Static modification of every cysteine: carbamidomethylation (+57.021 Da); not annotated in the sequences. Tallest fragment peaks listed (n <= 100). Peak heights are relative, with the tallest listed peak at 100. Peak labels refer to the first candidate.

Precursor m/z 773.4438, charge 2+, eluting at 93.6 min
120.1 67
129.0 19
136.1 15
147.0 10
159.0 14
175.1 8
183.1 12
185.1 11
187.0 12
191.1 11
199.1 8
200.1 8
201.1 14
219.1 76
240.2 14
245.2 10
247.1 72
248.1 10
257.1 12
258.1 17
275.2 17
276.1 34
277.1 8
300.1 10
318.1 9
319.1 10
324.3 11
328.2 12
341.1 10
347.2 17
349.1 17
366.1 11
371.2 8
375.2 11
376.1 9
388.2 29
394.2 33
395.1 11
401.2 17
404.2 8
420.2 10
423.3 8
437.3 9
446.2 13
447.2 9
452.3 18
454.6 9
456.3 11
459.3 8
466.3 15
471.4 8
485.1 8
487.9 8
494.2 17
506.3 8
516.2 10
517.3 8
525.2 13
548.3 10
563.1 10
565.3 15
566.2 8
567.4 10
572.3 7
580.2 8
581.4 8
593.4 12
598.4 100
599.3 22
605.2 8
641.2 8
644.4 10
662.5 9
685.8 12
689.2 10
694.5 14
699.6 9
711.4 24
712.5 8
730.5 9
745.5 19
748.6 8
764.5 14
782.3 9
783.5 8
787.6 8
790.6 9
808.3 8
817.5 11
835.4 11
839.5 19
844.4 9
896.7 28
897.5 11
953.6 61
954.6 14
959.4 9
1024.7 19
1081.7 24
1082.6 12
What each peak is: y1-H2O 129.0, y1 147.0, a2 219.1, b2 247.1, y2-NH3 258.1, y2 275.2, y3-NH3 371.2, y3 388.2, b3 394.2, b3+i 395.1, a4 437.3, a6 565.3, b6 593.4, y5 598.4, y5+i 599.3, y6 711.4, y6+i 712.5, b10 835.4, y8 839.5, y9 896.7, y9+i 897.5, y10 953.6, y10+i 954.6, y11 1024.7, y12 1081.7, y12+i 1082.6
Top candidate: FVFAGAGGGALPILQK (99%)
Modified residues: none
Monoisotopic mass: 1544.8715 Da
Neutral mass: 1544.873 Da
Order taken from the database: F1-V2, G9-A10, P12-I13

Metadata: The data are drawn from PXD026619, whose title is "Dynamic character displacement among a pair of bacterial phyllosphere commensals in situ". Organisms in this study: Rhizobium sp. Leaf68 and Sphingomonas sp. Leaf257. Peptides were generated by digestion with trypsin. Instrument and fragmentation method: Orbitrap Fusion, HCD. The fragment scans are low resolution (about ±0.5 m/z).